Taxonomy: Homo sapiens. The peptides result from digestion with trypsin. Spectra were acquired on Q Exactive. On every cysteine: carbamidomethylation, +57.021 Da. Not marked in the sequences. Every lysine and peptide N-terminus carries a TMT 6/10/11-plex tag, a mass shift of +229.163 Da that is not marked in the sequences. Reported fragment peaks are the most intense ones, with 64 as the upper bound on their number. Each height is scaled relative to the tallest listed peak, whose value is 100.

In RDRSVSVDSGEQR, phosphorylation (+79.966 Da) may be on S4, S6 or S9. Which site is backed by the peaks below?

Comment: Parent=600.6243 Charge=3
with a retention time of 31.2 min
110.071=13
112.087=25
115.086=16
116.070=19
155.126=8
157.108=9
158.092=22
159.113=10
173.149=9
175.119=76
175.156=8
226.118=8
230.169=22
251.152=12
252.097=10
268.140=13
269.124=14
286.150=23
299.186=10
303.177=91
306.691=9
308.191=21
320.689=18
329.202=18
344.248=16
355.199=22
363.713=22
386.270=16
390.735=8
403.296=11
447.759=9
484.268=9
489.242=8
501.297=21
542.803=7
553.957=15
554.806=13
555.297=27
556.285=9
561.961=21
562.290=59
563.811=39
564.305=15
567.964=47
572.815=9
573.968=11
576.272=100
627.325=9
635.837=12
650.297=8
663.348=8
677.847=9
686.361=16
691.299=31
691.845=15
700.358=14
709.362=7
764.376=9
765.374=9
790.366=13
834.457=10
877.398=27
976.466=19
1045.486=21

The modification is located at S4, i.e. RDRS(ph)VSVDSGEQR. The fragment evidence, y8 at 877.398 and y9 at 976.466, agrees with S4 but not with S6. The modification must be on S4, not on S9, to fit y5 at 576.272, y6 at 691.299 and y8 at 877.398.

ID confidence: very high, 99%
Assigned peaks:
112.087 R-NH3 immonium
157.108 y1-H2O
158.092 y1-NH3
175.119 y1
230.169 intact tag
251.152 b2++
286.150 y2-NH3
303.177 y2
320.689 b3-NH3++
329.202 b3++
363.713 b4-H3PO4++
386.270 b1
484.268 b2-NH3
489.242 y4
501.297 b2
563.811 b8-H3PO4++
567.964 p-H3PO4+++
576.272 y5
635.837 b10-H3PO4++
691.299 y6
700.358 b11-H3PO4++
790.366 y7
877.398 y8
976.466 y9
1045.486 y10-H3PO4